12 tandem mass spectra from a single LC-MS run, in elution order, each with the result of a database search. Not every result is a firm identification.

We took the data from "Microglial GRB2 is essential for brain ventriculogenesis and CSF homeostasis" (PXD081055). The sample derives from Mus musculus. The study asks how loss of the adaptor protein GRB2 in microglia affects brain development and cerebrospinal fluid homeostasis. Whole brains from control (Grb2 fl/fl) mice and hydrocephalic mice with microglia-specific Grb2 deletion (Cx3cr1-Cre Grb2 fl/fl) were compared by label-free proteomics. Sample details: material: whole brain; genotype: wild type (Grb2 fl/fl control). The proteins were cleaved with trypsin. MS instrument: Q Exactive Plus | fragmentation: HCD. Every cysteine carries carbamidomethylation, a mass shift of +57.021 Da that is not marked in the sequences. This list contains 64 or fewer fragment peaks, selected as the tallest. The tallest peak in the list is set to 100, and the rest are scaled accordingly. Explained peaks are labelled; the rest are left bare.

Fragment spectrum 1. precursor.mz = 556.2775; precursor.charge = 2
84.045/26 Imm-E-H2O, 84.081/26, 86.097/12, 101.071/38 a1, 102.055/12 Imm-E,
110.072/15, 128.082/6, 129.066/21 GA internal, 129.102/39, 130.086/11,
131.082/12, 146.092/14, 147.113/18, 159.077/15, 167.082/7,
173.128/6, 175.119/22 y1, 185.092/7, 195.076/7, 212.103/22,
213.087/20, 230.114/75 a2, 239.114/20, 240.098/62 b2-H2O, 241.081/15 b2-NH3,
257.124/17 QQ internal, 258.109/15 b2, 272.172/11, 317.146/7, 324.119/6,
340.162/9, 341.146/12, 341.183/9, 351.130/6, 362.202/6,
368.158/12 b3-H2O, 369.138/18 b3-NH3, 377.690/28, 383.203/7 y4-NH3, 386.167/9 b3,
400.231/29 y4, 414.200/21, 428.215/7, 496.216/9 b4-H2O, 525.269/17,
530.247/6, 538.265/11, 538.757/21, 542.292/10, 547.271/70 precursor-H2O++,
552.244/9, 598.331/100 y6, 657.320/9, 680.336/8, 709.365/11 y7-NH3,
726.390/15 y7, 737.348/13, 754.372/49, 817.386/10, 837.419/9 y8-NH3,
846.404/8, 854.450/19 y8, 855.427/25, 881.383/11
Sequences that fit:
#1 QEQQPTPGAR: confident
Molecular formula: C45H74N16O17
Calculated monoisotopic mass: 1110.5418 Da
Cleavages seen: 5 of 9
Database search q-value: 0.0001
Protein's organism: Mus musculus

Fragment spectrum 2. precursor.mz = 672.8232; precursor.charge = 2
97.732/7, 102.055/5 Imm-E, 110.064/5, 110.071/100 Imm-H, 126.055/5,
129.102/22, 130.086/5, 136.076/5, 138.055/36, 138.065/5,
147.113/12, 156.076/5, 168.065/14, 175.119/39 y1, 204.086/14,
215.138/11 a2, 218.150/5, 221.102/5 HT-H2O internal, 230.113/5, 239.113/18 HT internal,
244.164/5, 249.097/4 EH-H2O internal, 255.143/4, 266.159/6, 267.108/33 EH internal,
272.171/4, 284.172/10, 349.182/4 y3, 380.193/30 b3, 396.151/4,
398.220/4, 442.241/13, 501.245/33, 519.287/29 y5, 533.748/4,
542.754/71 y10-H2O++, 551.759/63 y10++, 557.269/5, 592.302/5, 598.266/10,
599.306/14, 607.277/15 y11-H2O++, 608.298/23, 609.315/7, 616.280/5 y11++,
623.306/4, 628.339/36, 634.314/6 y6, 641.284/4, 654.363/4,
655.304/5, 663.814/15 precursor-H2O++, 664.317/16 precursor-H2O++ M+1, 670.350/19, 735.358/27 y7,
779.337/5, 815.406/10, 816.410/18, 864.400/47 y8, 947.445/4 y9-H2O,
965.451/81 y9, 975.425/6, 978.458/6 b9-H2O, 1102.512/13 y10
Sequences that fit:
#1 IEHTETDAVSSR: confident
Molecular formula: C54H89N17O23
Calculated monoisotopic mass: 1343.6317 Da
Cleavages seen: 9 of 11
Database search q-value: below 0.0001
Protein's organism: Mus musculus

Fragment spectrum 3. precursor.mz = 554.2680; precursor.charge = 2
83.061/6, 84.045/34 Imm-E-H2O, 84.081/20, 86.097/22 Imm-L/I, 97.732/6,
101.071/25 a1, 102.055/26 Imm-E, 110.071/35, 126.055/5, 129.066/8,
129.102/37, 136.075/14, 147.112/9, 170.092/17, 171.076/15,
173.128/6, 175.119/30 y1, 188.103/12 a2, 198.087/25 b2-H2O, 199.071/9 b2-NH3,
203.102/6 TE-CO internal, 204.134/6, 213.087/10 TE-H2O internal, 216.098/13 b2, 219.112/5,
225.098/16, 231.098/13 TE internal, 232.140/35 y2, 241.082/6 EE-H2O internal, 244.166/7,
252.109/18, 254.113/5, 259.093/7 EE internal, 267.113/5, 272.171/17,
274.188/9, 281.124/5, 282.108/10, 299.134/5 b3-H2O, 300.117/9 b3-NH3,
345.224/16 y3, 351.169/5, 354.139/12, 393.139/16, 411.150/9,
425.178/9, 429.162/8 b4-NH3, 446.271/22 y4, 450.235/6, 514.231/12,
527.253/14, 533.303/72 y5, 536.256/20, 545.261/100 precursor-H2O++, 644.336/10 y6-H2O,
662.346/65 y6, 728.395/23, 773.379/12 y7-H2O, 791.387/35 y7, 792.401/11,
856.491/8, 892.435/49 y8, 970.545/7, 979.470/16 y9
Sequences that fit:
#1 QSTEESTIGR: confident
Molecular formula: C43H74N14O20
Calculated monoisotopic mass: 1106.5204 Da
Cleavages seen: 9 of 9
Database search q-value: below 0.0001
Protein's organism: Mus musculus

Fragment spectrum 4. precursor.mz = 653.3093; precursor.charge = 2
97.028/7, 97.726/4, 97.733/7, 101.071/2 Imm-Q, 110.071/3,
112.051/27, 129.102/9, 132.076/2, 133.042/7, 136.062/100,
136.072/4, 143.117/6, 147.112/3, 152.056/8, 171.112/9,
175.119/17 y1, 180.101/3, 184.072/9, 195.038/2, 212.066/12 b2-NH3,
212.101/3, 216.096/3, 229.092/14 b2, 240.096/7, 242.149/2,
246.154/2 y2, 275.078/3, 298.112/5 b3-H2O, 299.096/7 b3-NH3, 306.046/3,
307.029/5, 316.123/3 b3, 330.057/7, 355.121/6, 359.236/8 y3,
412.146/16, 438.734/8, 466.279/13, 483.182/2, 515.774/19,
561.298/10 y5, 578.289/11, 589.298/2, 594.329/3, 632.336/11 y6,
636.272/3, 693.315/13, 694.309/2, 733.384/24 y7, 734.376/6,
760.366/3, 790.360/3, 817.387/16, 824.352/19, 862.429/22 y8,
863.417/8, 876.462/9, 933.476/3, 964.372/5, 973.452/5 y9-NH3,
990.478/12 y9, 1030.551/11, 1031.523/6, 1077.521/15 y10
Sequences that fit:
#1 NNSQETASDIAR: fairly confident
Molecular formula: C50H84N18O23
Calculated monoisotopic mass: 1304.5957 Da
Cleavages seen: 9 of 11
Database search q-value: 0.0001
Protein's organism: Mus musculus

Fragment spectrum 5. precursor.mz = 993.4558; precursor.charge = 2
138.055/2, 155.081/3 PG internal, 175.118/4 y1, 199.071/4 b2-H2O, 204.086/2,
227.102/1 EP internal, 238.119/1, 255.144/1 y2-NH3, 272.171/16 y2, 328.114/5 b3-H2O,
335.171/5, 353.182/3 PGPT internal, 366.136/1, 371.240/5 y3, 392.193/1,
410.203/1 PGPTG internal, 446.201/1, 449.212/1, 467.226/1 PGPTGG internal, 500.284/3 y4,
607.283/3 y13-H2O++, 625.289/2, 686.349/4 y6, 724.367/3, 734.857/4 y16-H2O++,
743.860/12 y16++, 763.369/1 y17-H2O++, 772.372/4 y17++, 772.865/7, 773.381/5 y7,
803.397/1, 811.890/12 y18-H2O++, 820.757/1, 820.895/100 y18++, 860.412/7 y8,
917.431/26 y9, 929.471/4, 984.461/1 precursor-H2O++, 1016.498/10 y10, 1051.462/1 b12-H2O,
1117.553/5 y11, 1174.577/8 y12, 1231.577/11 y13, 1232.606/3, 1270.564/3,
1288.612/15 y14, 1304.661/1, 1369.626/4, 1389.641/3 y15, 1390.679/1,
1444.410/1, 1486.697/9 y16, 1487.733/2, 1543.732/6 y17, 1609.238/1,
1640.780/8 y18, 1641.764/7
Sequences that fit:
#1 DTEPGPTGGGTVGSSGEEVPR: confident
Molecular formula: C80H128N24O35
Calculated monoisotopic mass: 1984.8974 Da
Cleavages seen: 17 of 20
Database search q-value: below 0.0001
Protein's organism: Mus musculus

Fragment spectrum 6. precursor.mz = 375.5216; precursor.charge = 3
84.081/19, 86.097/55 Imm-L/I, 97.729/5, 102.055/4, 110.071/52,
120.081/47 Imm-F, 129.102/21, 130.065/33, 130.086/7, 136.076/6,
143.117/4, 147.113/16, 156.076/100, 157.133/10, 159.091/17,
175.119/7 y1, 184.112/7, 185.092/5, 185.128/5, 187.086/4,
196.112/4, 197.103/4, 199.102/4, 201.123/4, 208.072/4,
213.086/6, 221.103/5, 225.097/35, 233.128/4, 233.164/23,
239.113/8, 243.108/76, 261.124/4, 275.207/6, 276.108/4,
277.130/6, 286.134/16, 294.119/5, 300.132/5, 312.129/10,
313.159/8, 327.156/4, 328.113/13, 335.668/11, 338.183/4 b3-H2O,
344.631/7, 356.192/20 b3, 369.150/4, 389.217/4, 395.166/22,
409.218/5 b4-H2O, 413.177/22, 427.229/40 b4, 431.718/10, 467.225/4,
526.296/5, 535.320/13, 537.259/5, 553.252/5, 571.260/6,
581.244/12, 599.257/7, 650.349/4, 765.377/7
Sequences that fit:
#1 QINANFDFR: tentative

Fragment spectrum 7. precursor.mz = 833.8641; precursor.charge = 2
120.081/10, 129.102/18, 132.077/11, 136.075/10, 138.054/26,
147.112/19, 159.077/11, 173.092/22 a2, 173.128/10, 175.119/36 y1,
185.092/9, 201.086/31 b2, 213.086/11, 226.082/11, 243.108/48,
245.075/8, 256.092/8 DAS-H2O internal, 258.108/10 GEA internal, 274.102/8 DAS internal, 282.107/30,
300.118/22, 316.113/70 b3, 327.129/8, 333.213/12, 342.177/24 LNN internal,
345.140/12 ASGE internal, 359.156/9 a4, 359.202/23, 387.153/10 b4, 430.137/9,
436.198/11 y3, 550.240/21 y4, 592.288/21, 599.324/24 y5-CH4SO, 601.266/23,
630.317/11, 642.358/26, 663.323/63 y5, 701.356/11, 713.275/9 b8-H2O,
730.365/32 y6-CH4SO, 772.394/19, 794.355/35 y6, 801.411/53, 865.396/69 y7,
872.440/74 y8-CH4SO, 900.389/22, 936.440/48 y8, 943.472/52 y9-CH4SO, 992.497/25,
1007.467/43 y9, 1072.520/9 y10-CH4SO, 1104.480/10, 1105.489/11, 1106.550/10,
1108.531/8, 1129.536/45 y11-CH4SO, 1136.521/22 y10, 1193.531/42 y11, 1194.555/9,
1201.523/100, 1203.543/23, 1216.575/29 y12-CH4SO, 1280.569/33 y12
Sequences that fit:
#1 AEDASGEAAAMLNNM(+15.99)R: confident
Molecular formula: C64H107N21O27S2
Calculated monoisotopic mass: 1665.7087 Da
Cleavages seen: 13 of 15
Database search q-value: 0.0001
Protein's organism: Mus musculus

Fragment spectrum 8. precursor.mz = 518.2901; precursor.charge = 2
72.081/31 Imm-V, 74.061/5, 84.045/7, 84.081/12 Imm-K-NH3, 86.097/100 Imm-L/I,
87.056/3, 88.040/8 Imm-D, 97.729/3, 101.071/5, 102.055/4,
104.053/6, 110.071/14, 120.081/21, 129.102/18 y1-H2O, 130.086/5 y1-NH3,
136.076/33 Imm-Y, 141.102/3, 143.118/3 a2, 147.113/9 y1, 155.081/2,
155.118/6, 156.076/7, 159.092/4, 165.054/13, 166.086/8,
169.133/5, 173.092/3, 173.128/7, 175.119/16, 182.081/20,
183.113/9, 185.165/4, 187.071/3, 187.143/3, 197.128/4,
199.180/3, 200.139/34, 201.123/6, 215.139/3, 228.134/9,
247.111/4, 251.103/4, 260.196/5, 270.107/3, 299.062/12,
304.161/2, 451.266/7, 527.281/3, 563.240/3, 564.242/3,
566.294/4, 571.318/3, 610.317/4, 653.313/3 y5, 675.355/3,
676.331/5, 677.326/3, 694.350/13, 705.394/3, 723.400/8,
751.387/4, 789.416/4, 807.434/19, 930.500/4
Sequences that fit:
#1 LGVLYDLDK: tentative
#2 NIIQDYIR at M+1: doubtful
The evidence is split between these peptides.

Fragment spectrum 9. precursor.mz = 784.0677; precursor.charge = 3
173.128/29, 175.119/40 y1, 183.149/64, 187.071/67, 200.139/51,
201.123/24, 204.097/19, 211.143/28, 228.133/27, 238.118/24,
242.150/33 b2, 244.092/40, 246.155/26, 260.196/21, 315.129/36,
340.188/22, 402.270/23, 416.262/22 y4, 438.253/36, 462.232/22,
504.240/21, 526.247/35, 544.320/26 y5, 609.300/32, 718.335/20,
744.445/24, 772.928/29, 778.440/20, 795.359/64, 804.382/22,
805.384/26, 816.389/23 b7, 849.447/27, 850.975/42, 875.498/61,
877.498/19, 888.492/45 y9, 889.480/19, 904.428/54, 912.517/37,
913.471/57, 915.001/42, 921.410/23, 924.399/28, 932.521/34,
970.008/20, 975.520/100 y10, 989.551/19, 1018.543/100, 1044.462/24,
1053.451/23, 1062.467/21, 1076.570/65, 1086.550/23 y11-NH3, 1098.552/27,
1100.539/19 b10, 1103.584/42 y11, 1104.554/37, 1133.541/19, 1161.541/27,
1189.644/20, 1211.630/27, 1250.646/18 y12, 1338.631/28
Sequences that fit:
#1 IQTQMDVVNAFQSGSSIQGALR: fairly confident
Molecular formula: C99H164N30O34S
Calculated monoisotopic mass: 2349.1747 Da
Cleavages seen: 9 of 21
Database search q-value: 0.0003
Protein's organism: Mus musculus

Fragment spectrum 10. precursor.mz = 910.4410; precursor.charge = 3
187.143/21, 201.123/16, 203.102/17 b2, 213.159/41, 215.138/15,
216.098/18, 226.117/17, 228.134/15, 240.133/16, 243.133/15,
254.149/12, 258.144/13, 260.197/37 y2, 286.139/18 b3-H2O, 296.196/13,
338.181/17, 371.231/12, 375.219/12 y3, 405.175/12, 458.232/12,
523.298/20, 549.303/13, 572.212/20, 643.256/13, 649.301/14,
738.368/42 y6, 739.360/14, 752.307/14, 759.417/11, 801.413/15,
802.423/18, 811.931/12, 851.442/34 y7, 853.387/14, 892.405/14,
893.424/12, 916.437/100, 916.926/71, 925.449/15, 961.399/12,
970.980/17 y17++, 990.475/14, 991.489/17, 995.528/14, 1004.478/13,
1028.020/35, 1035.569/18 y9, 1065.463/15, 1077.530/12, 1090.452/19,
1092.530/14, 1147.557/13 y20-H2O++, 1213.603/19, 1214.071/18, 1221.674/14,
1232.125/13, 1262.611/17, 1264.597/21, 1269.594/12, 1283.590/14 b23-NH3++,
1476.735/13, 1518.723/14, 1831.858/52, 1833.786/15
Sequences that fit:
#1 TTTNEELEDM(+15.99)LESGKLAIFTDDIK: fairly confident
Molecular formula: C116H189N27O46S
Calculated monoisotopic mass: 2728.3001 Da
Cleavages seen: 7 of 23
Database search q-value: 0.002
Protein's organism: Mus musculus

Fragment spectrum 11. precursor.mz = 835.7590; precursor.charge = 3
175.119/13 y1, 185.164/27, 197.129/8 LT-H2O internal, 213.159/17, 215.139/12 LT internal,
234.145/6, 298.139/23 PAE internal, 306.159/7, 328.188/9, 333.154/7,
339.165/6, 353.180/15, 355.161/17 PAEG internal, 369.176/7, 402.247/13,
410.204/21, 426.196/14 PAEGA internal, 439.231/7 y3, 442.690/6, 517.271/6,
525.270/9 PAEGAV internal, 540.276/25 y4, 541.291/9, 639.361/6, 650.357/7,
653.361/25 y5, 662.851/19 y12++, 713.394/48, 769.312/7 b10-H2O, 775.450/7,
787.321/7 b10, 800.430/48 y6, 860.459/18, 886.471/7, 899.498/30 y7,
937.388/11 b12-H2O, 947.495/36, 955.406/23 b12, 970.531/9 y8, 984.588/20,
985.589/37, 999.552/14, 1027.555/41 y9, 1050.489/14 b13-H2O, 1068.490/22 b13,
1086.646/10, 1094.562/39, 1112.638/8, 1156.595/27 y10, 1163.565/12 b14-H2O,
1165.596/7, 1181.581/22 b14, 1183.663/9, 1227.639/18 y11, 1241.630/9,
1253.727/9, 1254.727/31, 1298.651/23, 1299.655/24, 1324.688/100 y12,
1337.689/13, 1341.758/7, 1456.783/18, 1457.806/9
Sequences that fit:
#1 EEGVGGSGGGPALLPAEGAVFLTTYR: confident
Molecular formula: C111H173N29O37
Calculated monoisotopic mass: 2504.2547 Da
Cleavages seen: 14 of 25
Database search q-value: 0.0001
Protein's organism: Mus musculus

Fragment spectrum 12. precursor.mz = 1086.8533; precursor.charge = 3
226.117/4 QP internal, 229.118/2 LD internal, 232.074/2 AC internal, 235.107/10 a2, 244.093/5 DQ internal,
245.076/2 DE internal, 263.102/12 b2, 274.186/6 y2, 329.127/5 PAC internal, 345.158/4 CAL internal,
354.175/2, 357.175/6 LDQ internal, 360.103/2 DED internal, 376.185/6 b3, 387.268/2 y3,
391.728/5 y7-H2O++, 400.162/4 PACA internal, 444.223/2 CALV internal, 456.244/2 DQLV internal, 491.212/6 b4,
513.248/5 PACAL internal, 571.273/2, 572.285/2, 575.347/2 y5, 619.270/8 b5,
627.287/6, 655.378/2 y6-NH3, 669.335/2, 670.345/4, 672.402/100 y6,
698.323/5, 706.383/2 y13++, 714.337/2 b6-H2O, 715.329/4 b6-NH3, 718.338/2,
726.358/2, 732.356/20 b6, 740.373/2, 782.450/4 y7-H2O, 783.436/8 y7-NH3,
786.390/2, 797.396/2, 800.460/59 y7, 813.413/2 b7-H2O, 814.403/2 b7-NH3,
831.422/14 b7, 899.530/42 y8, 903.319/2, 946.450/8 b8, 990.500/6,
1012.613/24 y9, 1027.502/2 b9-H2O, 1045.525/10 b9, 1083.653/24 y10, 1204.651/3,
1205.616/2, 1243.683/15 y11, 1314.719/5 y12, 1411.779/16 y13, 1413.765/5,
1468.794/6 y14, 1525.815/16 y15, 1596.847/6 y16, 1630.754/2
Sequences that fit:
#1 DFLDQLVDVDEDEEAGGPACALVQPSTIVR: confident
Molecular formula: C139H220N36O52S
Calculated monoisotopic mass: 3257.5398 Da
Cleavages seen: 22 of 29
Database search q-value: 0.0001
Protein's organism: Mus musculus